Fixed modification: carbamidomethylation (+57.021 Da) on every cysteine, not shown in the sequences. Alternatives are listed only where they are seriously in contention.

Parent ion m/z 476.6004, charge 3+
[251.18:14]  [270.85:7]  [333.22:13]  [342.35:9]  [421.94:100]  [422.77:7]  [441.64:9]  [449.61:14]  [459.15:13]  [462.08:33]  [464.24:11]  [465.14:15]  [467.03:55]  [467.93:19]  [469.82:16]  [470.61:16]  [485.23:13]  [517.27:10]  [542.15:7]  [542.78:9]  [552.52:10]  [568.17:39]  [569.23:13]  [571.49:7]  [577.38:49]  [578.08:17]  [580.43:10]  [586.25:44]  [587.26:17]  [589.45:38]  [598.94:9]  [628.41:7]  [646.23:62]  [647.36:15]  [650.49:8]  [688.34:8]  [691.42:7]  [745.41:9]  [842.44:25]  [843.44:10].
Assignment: HLSFTPVEELKK
Conf.: 0.99
Close rivals: nothing close
Mods: none
Calculated mass: 1426.7820 Da
Explained intensity: 61%
Backbone bonds with an ion: 7 of 11
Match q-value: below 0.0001
Stretches of unproven order: H1-L2, S3-F4, E9-L10
Explained peaks:
[251.18:14][b2]  [270.85:7][?]  [333.22:13][b6-H2O++]  [342.35:9][b6++]  [421.94:100][y7++]  [422.77:7][?]  [441.64:9][?]  [449.61:14][?]  [459.15:13][?]  [462.08:33][?]  [464.24:11][?]  [465.14:15][?]  [467.03:55][?]  [467.93:19][?]  [469.82:16][?]  [470.61:16][?]  [485.23:13][b4]  [517.27:10][y4]  [542.15:7][?]  [542.78:9][?]  [552.52:10][?]  [568.17:39][b5-H2O or b10-H2O++]  [569.23:13][?]  [571.49:7][?]  [577.38:49][b10++]  [578.08:17][?]  [580.43:10][y10-H2O++]  [586.25:44][b5]  [587.26:17][b5 13C]  [589.45:38][y10++]  [598.94:9][?]  [628.41:7][y5-H2O]  [646.23:62][y5]  [647.36:15][y5 13C]  [650.49:8][?]  [688.34:8][?]  [691.42:7][?]  [745.41:9][y6]  [842.44:25][y7]  [843.44:10][y7 13C].

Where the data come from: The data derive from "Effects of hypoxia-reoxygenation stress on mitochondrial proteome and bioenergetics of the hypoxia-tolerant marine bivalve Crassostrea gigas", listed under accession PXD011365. Derived from Magallana gigas. Experimental condition: material: gill mitochondria; extract: phosphoprotein-enriched mitochondrial proteins. Cleavage enzyme: trypsin. The fragment scans are low resolution (about ±0.5 m/z).